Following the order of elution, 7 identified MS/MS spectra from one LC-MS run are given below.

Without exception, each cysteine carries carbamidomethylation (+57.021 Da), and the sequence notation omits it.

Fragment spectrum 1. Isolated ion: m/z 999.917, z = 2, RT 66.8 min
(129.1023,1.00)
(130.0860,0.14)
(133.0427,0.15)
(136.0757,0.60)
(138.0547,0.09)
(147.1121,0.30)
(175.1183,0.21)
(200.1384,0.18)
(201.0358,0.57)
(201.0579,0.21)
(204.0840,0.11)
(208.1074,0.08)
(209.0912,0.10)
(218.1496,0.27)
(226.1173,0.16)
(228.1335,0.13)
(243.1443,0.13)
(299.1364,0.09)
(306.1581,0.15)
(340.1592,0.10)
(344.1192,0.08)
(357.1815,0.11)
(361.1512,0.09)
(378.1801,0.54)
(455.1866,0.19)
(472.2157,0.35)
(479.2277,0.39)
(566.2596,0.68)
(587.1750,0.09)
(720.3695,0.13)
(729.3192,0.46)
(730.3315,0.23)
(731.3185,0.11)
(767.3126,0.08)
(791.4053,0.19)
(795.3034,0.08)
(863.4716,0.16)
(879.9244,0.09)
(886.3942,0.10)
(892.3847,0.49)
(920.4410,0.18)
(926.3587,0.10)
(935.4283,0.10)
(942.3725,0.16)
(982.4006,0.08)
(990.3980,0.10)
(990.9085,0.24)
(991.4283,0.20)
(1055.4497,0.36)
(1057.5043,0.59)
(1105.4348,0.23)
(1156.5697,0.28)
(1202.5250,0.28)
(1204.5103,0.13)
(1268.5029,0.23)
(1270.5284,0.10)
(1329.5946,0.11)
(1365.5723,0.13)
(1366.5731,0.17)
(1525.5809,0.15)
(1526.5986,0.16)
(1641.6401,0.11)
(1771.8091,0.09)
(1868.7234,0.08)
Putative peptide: KNNDCYFYYYSTCAK at M+2 - high
Chemical formula: C89H121N21O28S2 | Backbone bonds with an ion: 14 of 14 | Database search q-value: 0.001 | Protein match: C3H1-type domain-containing protein (GEV33_011358, A0A8J6HBZ5) | Species: Tenebrio molitor
Explained peaks:
m/z 129.1023: y1-H2O
m/z 130.0860: y1-NH3
m/z 133.0427: immonium C(cam)
m/z 136.0757: immonium Y
m/z 147.1121: y1
m/z 200.1384: y2-H2O
m/z 218.1496: y2
m/z 226.1173: b2-NH3
m/z 243.1443: b2
m/z 340.1592: b3-NH3
m/z 344.1192: int(NND)
m/z 357.1815: b3
m/z 361.1512: y3-NH3
m/z 378.1801: y3
m/z 455.1866: b4-NH3
m/z 472.2157: b4
m/z 479.2277: y4
m/z 566.2596: y5
m/z 729.3192: y6
m/z 767.3126: a6
m/z 795.3034: b6
m/z 892.3847: y7
m/z 926.3587: y14-NH3^2
m/z 942.3725: b7
m/z 990.3980: prec-NH3^2
m/z 990.9085: prec-NH3^2 M+1
m/z 1055.4497: y8
m/z 1105.4348: b8
m/z 1202.5250: y9
m/z 1268.5029: b9
m/z 1365.5723: y10
m/z 1366.5731: y10 M+1
m/z 1868.7234: y14

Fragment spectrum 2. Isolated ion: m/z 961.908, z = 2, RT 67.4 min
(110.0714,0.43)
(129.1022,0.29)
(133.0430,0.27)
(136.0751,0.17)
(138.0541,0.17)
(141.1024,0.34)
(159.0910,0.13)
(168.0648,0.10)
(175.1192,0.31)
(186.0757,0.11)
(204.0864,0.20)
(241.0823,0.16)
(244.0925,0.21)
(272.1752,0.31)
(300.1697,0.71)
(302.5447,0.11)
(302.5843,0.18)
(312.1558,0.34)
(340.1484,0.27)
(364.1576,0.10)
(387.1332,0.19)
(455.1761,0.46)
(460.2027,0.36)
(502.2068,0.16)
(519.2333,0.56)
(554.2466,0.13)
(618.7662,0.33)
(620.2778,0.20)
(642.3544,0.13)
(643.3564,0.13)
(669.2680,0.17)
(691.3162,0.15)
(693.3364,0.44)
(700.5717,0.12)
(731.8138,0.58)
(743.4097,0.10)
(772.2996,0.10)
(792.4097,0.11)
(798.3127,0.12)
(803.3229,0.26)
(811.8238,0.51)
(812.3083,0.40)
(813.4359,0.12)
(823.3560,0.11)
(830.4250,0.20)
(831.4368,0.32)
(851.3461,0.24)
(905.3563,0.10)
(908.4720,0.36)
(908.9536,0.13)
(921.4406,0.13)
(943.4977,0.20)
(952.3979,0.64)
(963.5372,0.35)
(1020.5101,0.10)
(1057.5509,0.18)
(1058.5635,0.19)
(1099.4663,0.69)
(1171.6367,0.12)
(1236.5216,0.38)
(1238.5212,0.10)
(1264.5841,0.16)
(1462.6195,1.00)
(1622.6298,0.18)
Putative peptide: IWCPEHFTCATPSCR at M+1 - high
Chemical formula: C82H120N24O24S3 | Backbone bonds with an ion: 10 of 14 | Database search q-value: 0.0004 | Protein match: LIM zinc-binding domain-containing protein (GEV33_002792, A0A8J6LEK2) | Species: Tenebrio molitor
Explained peaks:
m/z 110.0714: immonium H
m/z 133.0430: immonium C(cam)
m/z 159.0910: immonium W
m/z 175.1192: y1
m/z 272.1752: a2
m/z 300.1697: b2
m/z 387.1332: int(CPE)
m/z 460.2027: b3
m/z 502.2068: y4-NH3
m/z 519.2333: y4
m/z 618.7662: y10^2
m/z 620.2778: y5
m/z 691.3162: y6
m/z 731.8138: y12^2
m/z 803.3229: y13-NH3^2
m/z 811.8238: y13^2
m/z 823.3560: b6
m/z 851.3461: y7
m/z 952.3979: y8
m/z 1099.4663: y9
m/z 1236.5216: y10
m/z 1462.6195: y12

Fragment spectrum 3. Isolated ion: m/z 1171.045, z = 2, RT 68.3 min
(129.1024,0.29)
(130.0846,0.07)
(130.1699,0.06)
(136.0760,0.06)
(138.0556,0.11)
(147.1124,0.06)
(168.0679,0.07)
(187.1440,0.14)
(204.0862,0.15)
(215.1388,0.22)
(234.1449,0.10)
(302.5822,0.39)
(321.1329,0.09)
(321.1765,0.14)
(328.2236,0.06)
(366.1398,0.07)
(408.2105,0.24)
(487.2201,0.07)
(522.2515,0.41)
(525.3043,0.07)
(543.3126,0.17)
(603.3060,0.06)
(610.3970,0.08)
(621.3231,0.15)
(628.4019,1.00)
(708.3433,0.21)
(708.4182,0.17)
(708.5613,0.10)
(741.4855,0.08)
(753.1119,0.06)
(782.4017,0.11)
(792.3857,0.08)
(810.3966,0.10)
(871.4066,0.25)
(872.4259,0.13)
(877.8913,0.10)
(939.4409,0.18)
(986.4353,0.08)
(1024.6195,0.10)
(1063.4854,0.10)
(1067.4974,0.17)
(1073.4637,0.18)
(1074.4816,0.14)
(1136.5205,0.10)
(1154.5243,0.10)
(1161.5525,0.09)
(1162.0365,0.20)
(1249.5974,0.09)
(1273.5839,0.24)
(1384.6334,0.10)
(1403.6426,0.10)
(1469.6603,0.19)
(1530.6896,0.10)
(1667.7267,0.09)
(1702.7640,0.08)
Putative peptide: TLLEESHEQSLSDYSVNSSSK at M+1 - high
Chemical formula: C97H154N26O41 | Backbone bonds with an ion: 18 of 20 | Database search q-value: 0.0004 | Protein match: alcohol-forming fatty acyl-CoA reductase (NADPH) (GEV33_009973, A0A8J6HE78) | Species: Tenebrio molitor
Explained peaks:
m/z 129.1024: y1-H2O
m/z 130.0846: y1-NH3
m/z 136.0760: immonium Y
m/z 147.1124: y1
m/z 187.1440: a2
m/z 215.1388: b2
m/z 234.1449: y2
m/z 321.1765: y3
m/z 328.2236: b3
m/z 408.2105: y4
m/z 522.2515: y5
m/z 603.3060: y6-H2O
m/z 621.3231: y6
m/z 708.3433: y7
m/z 782.4017: a7
m/z 792.3857: b7-H2O
m/z 810.3966: b7
m/z 871.4066: y8
m/z 877.8913: y16^2
m/z 939.4409: b8
m/z 986.4353: y9
m/z 1063.4854: y19^2
m/z 1067.4974: b9
m/z 1073.4637: y10
m/z 1136.5205: b10-H2O
m/z 1154.5243: b10
m/z 1161.5525: prec-H2O^2
m/z 1162.0365: prec-NH3^2
m/z 1249.5974: b11-H2O
m/z 1273.5839: y12
m/z 1384.6334: y13-NH3
m/z 1469.6603: b13
m/z 1530.6896: y14
m/z 1667.7267: y15
m/z 1702.7640: b15-NH3

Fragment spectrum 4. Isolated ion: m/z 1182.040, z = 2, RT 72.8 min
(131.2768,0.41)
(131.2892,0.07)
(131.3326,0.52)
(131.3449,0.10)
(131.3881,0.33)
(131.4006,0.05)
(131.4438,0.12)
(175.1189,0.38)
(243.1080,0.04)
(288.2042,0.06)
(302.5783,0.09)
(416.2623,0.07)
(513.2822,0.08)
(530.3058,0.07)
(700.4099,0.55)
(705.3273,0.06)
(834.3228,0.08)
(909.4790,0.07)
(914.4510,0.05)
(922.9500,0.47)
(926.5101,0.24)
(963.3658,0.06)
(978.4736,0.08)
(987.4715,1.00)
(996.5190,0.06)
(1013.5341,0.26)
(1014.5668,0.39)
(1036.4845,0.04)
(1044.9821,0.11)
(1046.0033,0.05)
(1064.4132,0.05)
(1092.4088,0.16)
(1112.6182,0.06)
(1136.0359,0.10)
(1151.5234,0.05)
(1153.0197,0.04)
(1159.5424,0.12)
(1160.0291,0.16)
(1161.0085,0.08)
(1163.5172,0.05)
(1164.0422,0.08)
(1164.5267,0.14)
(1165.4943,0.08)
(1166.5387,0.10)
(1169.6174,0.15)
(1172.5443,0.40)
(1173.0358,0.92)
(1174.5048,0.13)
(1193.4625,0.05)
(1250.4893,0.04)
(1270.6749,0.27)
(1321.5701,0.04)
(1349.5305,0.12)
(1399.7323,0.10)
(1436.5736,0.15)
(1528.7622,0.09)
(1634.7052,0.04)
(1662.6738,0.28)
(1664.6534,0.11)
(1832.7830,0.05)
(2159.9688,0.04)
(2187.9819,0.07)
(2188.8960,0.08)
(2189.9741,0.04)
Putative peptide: WSDECREETGVSPEGINQLR at M+1 - high
Chemical formula: C97H152N30O37S | Backbone bonds with an ion: 15 of 19 | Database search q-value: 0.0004
Explained peaks:
m/z 175.1189: y1
m/z 243.1080: int(NQ)
m/z 288.2042: y2
m/z 416.2623: y3
m/z 513.2822: y4-NH3
m/z 530.3058: y4
m/z 700.4099: y6
m/z 834.3228: b6
m/z 909.4790: y8-NH3
m/z 914.4510: y16-NH3^2
m/z 922.9500: y16^2
m/z 926.5101: y8
m/z 963.3658: b7
m/z 978.4736: y17-H2O^2
m/z 987.4715: y17^2
m/z 996.5190: y9-NH3
m/z 1013.5341: y9
m/z 1036.4845: y18-NH3^2
m/z 1044.9821: y18^2
m/z 1064.4132: a8
m/z 1092.4088: b8
m/z 1112.6182: y10
m/z 1169.6174: y11
m/z 1172.5443: prec-H2O^2
m/z 1173.0358: prec-NH3^2
m/z 1193.4625: b9
m/z 1250.4893: b10
m/z 1270.6749: y12
m/z 1349.5305: b11
m/z 1399.7323: y13
m/z 1436.5736: b12
m/z 1528.7622: y14
m/z 1662.6738: b14
m/z 1832.7830: b16
m/z 2159.9688: a19
m/z 2187.9819: b19

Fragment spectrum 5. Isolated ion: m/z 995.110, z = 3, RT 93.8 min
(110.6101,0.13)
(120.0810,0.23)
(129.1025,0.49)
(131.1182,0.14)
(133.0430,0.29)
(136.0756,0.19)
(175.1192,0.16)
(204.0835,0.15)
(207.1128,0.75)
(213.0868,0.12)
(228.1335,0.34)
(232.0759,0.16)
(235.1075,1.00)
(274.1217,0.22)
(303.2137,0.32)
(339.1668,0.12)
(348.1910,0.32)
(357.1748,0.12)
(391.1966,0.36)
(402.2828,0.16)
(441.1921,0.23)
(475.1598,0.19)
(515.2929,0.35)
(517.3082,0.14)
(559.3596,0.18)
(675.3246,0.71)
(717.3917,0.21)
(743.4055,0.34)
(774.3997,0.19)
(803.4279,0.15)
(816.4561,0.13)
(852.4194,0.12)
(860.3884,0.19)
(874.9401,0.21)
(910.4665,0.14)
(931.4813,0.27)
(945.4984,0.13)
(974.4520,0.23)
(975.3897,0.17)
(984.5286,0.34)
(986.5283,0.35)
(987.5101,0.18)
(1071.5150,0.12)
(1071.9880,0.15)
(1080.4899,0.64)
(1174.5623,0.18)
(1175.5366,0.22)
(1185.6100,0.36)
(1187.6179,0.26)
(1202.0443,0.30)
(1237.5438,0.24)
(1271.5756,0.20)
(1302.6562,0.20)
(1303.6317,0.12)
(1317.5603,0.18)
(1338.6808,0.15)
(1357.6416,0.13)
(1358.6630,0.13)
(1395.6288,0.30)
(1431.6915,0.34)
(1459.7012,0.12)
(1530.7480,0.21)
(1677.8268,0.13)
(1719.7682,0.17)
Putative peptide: SFICAGGEPDLDTCTGDGGSPLVCPDRK at M+2 - high
Chemical formula: C122H193N35O46S3 | Backbone bonds with an ion: 14 of 27 | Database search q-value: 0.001
Explained peaks:
m/z 120.0810: immonium F
m/z 129.1025: y1-H2O
m/z 133.0430: immonium C(cam)
m/z 207.1128: a2
m/z 213.0868: int(PD)
m/z 232.0759: int(CA)
m/z 235.1075: b2
m/z 274.1217: int(IC)
m/z 303.2137: y2
m/z 348.1910: b3
m/z 515.2929: y4
m/z 675.3246: y5
m/z 774.3997: y6
m/z 860.3884: y16^2
m/z 974.4520: y18^2
m/z 984.5286: y8
m/z 1071.9880: y20-NH3^2
m/z 1080.4899: y20^2
m/z 1185.6100: y11
m/z 1202.0443: y23^2
m/z 1237.5438: y24^2
m/z 1317.5603: y25^2
m/z 1357.6416: y13
m/z 1719.7682: y16

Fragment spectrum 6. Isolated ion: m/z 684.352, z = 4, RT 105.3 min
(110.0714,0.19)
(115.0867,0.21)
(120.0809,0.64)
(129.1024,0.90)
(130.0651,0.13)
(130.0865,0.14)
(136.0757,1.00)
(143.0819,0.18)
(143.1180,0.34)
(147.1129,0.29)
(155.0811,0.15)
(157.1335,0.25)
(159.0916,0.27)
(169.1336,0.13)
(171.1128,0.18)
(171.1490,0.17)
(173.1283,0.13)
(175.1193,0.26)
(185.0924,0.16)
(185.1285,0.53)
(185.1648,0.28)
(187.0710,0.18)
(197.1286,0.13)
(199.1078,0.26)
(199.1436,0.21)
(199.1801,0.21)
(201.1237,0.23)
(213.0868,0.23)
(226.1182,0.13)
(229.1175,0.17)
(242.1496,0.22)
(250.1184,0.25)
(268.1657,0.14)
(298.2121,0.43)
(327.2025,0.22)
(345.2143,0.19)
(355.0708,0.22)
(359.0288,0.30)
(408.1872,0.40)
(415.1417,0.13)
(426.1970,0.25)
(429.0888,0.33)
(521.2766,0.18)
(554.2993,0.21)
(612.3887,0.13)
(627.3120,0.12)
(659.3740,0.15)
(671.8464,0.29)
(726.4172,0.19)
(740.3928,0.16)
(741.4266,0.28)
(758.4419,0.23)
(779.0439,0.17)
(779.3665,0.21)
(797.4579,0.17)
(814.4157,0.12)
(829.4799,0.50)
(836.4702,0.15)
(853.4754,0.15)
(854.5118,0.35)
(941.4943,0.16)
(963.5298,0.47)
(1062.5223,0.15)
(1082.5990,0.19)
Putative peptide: LAIVPDSDSYYMWVKPSPKPYFK at M+3 - fairly high
Chemical formula: C132H191N27O34S | Backbone bonds with an ion: 6 of 22 | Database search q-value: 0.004 | Protein match: Scavenger receptor class B member 1 (GEV33_013667, A0A8J6H772) | Species: Tenebrio molitor
Explained peaks:
m/z 120.0809: immonium F
m/z 129.1024: y1-H2O
m/z 130.0865: y1-NH3
m/z 136.0757: immonium Y
m/z 147.1129: y1
m/z 157.1335: a2
m/z 159.0916: immonium W
m/z 185.1285: b2
m/z 298.2121: b3
m/z 554.2993: y4
m/z 779.0439: y19^3
m/z 963.5298: y8

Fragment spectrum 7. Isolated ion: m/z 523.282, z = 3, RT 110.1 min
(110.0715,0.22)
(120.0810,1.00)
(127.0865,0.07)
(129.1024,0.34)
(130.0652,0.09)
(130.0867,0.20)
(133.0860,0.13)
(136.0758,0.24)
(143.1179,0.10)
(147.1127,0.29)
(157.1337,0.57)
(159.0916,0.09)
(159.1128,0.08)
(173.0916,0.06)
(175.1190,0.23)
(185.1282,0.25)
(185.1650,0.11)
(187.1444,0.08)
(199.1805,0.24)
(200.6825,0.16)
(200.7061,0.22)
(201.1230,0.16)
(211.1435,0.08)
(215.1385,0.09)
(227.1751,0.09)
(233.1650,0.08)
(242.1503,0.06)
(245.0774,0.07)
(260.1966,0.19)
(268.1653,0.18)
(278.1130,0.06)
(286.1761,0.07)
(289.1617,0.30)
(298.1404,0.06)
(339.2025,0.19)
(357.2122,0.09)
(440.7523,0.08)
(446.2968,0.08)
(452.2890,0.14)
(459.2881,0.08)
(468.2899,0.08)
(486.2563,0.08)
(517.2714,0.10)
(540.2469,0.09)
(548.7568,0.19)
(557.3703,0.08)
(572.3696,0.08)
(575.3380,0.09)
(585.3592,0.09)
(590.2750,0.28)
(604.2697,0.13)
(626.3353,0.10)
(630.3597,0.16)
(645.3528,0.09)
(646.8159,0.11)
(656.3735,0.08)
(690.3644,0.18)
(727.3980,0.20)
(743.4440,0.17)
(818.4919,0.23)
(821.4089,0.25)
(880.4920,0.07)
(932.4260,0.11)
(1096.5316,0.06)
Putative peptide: AIATIFQMDESVLK at M+2 - high
Chemical formula: C70H116N16O22S | Backbone bonds with an ion: 9 of 13 | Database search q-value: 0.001
Explained peaks:
m/z 120.0810: immonium F
m/z 129.1024: y1-H2O
m/z 130.0867: y1-NH3
m/z 147.1127: y1
m/z 157.1337: a2
m/z 185.1282: b2
m/z 215.1385: y4-NH3^2
m/z 260.1966: y2
m/z 268.1653: int(IAT-H2O)
m/z 286.1761: int(IAT)
m/z 339.2025: b4-H2O
m/z 357.2122: b4
m/z 446.2968: y4
m/z 452.2890: b5-H2O
m/z 575.3380: y5
m/z 690.3644: y6
m/z 821.4089: y7
m/z 1096.5316: y9

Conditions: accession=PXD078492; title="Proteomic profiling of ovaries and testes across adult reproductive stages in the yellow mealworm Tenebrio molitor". The sample was taken from Tenebrio molitor. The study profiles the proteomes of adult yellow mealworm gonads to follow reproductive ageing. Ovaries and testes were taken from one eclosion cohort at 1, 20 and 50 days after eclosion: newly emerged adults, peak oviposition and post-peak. Sample details: material: ovary; time: 1 days post-eclosion. Protease for the digest: trypsin. Peptides were fragmented with HCD and the spectra were recorded on Q Exactive HF.